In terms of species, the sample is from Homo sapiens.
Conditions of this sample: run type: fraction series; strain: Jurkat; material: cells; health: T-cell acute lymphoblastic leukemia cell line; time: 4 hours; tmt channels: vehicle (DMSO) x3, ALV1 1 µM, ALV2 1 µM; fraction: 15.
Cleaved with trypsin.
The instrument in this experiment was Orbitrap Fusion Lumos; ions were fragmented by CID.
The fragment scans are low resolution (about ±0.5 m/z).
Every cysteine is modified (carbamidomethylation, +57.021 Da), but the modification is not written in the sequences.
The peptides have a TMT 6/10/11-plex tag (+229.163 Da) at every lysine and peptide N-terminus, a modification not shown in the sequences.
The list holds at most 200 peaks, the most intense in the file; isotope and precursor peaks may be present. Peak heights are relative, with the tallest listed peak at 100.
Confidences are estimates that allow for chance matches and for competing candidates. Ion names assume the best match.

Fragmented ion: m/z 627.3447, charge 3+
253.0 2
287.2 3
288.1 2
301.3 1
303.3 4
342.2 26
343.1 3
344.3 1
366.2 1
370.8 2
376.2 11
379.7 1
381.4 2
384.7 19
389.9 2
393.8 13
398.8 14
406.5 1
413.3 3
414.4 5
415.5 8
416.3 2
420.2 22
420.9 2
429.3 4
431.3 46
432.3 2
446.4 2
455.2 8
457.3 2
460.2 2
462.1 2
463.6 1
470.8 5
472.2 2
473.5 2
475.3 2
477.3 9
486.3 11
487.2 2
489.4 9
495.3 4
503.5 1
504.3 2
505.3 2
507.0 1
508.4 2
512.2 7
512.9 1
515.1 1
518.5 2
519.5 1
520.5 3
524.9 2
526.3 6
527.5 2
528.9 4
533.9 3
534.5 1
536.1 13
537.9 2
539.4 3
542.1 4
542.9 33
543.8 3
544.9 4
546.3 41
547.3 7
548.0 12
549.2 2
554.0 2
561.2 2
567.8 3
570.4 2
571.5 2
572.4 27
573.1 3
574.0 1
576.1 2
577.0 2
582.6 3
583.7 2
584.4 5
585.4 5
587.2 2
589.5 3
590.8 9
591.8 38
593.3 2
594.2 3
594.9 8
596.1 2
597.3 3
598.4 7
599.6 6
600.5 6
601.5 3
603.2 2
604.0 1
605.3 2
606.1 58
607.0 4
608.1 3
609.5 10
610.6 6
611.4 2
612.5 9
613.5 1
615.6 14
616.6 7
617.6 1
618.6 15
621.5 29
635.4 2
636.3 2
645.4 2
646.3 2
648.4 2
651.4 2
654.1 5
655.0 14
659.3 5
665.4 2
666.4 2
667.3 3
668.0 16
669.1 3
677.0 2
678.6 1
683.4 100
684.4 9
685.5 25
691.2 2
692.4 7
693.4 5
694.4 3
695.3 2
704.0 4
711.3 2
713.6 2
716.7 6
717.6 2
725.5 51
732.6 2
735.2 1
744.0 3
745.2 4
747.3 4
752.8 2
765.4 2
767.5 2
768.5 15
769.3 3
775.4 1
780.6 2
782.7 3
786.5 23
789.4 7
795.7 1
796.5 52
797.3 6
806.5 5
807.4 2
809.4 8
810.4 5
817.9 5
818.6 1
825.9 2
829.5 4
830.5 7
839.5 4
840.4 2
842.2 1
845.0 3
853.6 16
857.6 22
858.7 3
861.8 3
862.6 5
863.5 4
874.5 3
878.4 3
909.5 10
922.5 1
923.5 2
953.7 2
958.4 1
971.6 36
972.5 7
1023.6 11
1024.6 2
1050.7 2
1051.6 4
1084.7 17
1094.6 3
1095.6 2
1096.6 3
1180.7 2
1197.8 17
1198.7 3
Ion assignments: y3 (303.3) | y4 (431.3) | y5 (546.3) | y6 (683.4) | y7 (796.5) | y7^2+ (398.8) | y8 (909.5) | y9 (1023.6) | y10 (1094.6) | y10^2+ (548.0) | y12^2+ (655.0) | b2 (457.3) | b3 (572.4) | b4 (685.5) | b5 (786.5) | b6 (857.6) | b7 (971.6) | b7^2+ (486.3) | b8 (1084.7) | b8^2+ (542.9) | b9 (1197.8) | b10^2+ (668.0) | b11^2+ (725.5) | b14^2+ (853.6) | y6-H2O (665.4) | b5-H2O (768.5) | b6-H2O (839.5) | b7-H2O^2+ (477.3) | y6^2+ or y9^3+ (342.2) | parent-H2O^3+ (621.5) | y4 13C (432.3) | y5 13C (547.3) | y6 13C (684.4) | y7 13C (797.3) | b6-H2O 13C (840.4) | b6 13C (858.7) | b7 13C (972.5) | y9 13C (1024.6) | y10 13C (1095.6) | b9 13C (1198.7)
Peptide candidates:
1. NLDLTANLLHDQGAR | 99%
Modified residues: only the fixed ones | Formula: C77[13C]4H135N24[15N]O26 | Mass error: +0.4 ppm | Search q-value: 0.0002 | Precursor neutral mass: 1879.012 Da | Order not fixed by the main ion series: N1-L2, G13-A14